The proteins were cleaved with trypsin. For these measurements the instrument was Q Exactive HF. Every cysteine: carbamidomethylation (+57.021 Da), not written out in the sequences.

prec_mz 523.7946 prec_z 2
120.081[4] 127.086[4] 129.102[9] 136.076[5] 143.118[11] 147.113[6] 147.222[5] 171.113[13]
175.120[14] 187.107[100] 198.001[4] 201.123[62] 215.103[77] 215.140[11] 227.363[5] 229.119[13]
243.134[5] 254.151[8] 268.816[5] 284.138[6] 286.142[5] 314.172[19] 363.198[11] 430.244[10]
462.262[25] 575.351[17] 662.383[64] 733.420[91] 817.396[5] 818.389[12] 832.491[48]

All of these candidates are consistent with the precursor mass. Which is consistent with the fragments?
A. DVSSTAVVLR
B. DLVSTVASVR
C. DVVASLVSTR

C, which is DVVASLVSTR.

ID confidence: confident, 99%
Explained peaks:
  143.12 internal VA-28
  171.11 internal VA
  175.12 y1
  187.11 a2
  201.12 internal SL
  215.10 b2
  314.17 b3
  363.20 y3
  462.26 y4
  575.35 y5
  662.38 y6
  733.42 y7
  832.49 y8